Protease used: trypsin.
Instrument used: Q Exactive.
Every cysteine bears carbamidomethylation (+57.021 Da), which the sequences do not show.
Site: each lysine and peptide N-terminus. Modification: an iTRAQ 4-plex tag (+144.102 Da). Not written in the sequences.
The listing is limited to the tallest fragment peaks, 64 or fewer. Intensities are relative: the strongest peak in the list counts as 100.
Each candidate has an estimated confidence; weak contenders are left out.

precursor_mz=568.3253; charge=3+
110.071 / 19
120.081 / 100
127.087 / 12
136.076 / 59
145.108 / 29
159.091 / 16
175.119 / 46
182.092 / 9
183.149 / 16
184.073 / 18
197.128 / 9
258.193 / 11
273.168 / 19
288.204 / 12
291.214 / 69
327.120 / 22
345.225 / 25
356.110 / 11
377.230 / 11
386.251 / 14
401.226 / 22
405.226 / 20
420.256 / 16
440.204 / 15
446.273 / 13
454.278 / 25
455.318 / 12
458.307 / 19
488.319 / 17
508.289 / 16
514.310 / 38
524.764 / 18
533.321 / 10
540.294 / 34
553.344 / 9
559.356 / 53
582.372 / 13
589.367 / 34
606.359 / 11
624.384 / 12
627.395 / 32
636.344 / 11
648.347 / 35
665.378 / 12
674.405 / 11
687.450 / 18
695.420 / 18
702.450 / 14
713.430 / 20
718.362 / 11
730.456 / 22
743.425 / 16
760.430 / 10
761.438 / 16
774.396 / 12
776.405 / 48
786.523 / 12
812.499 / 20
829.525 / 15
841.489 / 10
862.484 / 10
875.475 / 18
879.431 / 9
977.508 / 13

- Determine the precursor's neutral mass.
  Mass (neutral) 1701.954 Da, computed as (m/z − 1.00728) × 3.

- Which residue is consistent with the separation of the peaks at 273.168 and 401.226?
  gap=128.058; residue=glutamine (Q); residue mass=128.059

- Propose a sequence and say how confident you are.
  QQLLVDCLTSIIR, high

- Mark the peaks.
  cleaved tag 145.11, y1 175.12, b1 273.17, y2 288.20, b2 401.23, y4 488.32, b3 514.31, y5 589.37, b4 627.40, y6 702.45, b6 841.49, y7 862.48, y8 977.51

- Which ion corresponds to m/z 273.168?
  m/z 273.168 is assigned as b1, that is, the first residue (Q), charge 1+.

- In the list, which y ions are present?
  y1, y2, y4, y5, y6, y7 and y8.